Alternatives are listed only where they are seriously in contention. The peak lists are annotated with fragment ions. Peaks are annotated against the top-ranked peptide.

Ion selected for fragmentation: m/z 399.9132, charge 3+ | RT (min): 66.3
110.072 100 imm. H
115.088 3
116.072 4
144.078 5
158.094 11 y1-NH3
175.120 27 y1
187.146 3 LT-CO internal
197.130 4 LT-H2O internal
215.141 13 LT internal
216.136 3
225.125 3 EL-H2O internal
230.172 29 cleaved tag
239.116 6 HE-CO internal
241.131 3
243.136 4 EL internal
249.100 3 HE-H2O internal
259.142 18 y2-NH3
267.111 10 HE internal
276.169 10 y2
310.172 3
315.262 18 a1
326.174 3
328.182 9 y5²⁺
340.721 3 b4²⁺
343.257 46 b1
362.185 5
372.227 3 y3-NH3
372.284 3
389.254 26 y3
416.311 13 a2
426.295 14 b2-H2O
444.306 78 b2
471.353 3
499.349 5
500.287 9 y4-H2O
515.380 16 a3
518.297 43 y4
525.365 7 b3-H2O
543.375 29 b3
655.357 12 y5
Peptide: [TMT6plex]-LTVHELTR - secure
Modifications: a TMT 6/10/11-plex tag on the N-terminus
Elemental formula: C50[13C]4H93N14[15N]O15
Precursor error: +8.1 ppm
Share of listed intensity explained: 94%
Cleavages seen: 7 of 7
Organism: Desulfitobacterium hafniense
Precursor neutral mass: 1196.718 Da
Order taken from the database: none

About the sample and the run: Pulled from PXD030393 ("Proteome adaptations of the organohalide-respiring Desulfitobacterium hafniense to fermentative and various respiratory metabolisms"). Organism(s): Desulfitobacterium hafniense DCB-2. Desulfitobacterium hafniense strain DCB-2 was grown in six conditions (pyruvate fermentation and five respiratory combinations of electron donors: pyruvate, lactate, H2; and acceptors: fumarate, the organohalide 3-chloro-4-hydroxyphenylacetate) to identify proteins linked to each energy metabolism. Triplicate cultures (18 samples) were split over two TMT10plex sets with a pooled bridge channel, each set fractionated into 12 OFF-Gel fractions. Experimental condition: strain: DCB-2; material: cells; extract: OFF-Gel peptide fraction; fraction: 09. Digest: trypsin. Mass spectrometer Orbitrap Fusion Lumos, fragmentation HCD.